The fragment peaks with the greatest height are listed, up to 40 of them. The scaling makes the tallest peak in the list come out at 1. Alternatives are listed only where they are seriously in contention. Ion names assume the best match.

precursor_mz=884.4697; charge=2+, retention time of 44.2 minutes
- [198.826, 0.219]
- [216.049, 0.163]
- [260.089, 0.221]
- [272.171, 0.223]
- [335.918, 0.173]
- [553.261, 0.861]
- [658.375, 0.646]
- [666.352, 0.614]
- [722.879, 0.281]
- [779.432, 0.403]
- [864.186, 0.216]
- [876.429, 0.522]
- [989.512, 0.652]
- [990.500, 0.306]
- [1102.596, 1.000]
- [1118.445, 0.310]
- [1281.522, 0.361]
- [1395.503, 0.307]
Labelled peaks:
ion	m/z
y2+	272.17
y7+	876.43
y8+	989.51
y9+	1102.60
y12++	722.88
b5+	553.26
b6+	666.35
b7+	779.43
Candidate peptides:
- [Gln->pyro-Glu]-QIVNDILLDMETKPR (90%)
Modified residues: cyclisation to pyroglutamate on the N-terminus; Theoretical neutral mass: 1766.9237 Da; Precursor error: +0.7 ppm; Matched intensity: 61%; Bonds covered: 6 of 14; Source protein: Type I restriction enzyme endonuclease subunit (hsdR, A0A0D8FU28); Protein positions: 510-524; Protein's organism: Ferrimicrobium acidiphilum; Measured neutral mass: 1766.925 Da

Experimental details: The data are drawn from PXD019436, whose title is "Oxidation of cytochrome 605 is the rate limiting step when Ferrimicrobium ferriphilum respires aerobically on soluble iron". Organism: Ferrimicrobium acidiphilum DSM 19497. Sample details: strain: DSM 19497; material: cells. The protease used was trypsin. Instrument: Orbitrap Fusion, HCD.